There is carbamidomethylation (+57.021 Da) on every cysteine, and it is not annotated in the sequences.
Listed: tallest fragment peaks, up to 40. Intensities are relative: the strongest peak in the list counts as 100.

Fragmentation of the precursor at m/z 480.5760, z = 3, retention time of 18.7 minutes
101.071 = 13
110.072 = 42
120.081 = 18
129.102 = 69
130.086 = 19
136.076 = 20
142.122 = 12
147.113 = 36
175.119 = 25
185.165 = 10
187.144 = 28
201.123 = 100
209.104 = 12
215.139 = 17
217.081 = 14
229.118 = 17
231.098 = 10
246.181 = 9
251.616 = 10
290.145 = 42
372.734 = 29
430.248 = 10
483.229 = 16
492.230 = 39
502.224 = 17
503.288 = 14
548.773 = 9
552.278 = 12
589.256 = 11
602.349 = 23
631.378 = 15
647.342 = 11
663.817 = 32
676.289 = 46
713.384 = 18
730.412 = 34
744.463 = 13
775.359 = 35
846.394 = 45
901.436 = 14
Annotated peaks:
- y1, 175.119
- y2, 290.145
- y4, 502.224
- y4(2+), 251.616
- y5, 589.256
- y6, 676.289
- y7, 775.359
- y8, 846.394
- y9(2+), 492.230
- y10(2+), 548.773
- y12(2+), 663.817
- b2, 215.139
- y9-H2O(2+), 483.229
- a2, 187.144
- int. HA, 209.104
- int. TE, 231.098
- Imm-H, 110.072
Best hit: LTEIHAVSSPDDR
Estimated confidence: 0.99
Also possible: n/a
Mods: none
Share of listed intensity explained: 45%
Bonds covered: 11 of 12
Observed mass: 1438.706 Da
Order not shown by the fragments: P10-D11

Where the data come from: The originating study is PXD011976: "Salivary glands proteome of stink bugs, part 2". The specimen is from Nezara viridula. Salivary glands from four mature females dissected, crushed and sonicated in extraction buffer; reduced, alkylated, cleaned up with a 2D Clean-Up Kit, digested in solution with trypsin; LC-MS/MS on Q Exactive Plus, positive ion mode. Sample conditions: material: salivary glands; sex and stage: mature female; extract: soluble protein extract, trypsin digest. Protease for the digest: trypsin. Instrument for these spectra: Q Exactive Plus.